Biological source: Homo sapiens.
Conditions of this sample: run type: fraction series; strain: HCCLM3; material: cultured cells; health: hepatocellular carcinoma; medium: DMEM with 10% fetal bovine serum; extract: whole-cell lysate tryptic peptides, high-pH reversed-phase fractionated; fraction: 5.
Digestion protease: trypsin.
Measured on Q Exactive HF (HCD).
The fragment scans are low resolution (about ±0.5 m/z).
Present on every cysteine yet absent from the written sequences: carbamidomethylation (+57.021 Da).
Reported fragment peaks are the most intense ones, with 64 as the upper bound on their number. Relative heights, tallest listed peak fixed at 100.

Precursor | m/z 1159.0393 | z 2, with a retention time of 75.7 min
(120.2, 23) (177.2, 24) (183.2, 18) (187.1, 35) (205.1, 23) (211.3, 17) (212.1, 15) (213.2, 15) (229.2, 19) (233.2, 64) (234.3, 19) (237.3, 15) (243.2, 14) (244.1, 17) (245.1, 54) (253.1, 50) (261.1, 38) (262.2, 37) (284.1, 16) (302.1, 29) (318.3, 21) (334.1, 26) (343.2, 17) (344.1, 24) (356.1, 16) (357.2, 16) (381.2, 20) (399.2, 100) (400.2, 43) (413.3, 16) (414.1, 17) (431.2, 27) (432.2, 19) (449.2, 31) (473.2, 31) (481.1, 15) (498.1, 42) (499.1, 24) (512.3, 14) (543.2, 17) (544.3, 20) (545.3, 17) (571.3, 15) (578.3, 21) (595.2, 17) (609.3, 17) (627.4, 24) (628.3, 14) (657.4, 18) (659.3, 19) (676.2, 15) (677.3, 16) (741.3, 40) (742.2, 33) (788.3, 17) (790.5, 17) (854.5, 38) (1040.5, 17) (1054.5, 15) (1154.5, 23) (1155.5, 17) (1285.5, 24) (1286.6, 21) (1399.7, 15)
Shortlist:
  IFGEDEVELMNWLNEVHDK (very strong, 99%)
Mods: none; Monoisotopic mass: 2316.0732 Da; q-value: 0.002; From protein: Dystonin (DST, Q03001); Stretches of unproven order: I1-F2, E4-L9, H17-K19
Interpreted peaks: 233.2 a2, 244.1 y2-H2O or b2-NH3, 245.1 y2-NH3, 261.1 b2, 318.3 b3, 381.2 y3-H2O, 399.2 y3, 481.1 y4-NH3, 498.1 y4, 609.3 y5-H2O, 627.4 y5, 741.3 y6, 854.5 y7, 1040.5 y8, 1154.5 y9, 1155.5 y9 iso1, 1285.5 y10, 1286.6 y10 iso1